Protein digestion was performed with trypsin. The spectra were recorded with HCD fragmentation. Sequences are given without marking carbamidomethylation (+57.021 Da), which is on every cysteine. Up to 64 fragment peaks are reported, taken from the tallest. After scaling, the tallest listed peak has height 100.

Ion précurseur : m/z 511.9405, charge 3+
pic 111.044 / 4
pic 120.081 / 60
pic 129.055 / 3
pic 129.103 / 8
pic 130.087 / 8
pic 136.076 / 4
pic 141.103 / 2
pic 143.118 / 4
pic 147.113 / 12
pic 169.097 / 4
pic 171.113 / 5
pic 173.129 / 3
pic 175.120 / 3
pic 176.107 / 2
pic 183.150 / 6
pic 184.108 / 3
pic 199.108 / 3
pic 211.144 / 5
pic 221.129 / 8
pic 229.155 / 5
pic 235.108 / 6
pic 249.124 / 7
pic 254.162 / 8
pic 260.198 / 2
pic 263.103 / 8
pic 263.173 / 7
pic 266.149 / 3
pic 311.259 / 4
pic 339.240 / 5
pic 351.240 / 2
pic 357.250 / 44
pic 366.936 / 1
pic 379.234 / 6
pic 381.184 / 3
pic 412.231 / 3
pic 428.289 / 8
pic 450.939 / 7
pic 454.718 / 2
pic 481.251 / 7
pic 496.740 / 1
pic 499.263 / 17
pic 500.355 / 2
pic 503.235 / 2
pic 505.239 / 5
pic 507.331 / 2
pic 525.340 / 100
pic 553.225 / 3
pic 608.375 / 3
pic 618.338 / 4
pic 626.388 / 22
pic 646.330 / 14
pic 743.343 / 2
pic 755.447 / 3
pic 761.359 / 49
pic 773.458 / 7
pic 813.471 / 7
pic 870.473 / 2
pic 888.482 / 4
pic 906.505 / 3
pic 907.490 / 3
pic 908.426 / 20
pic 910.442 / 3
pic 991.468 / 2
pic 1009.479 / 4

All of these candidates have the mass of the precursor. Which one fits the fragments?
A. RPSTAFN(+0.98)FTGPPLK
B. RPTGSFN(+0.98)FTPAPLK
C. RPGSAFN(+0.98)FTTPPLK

Option B, RPTGSFN(+0.98)FTPAPLK.

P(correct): 99%
What each peak is: 147.113 [y1 +K] | 260.198 [y2 +L] | 357.250 [y3 +P] | 428.289 [y4 +A] | 525.340 [y5 +P] | 263.173 [y5 2+] | 626.388 [y6 +T] | 773.458 [y7 +F] | 888.482 [y8 +N(+0.98)] | 254.162 [b2 +RP] | 412.231 [b4 +TG] | 499.263 [b5 +S] | 646.330 [b6 +F] | 761.359 [b7 +N(+0.98)] | 381.184 [b7 2+] | 908.426 [b8 +F] | 454.718 [b8 2+] | 1009.479 [b9 +T] | 505.239 [b9 2+] | 129.103 [y1-H2O] | 130.087 [y1-NH3] | 339.240 [y3-H2O] | 608.375 [y6-H2O] | 755.447 [y7-H2O] | 870.473 [y8-H2O] | 481.251 [b5-H2O] | 743.343 [b7-H2O] | 991.468 [b9-H2O] | 618.338 [a6] | 141.103 [int. PA-CO] | 169.097 [int. PA] | 171.113 [int. PT-CO] | 183.150 [int. PL-CO] | 199.108 [int. PT] | 211.144 [int. PL] | 221.129 [int. FT-CO] | 235.108 [int. SF] | 249.124 [int. FT] | 263.103 [int. FN(+0.98)] | 266.149 [int. PAP] | 379.234 [int. PAPL] | 120.081 [imm(F)]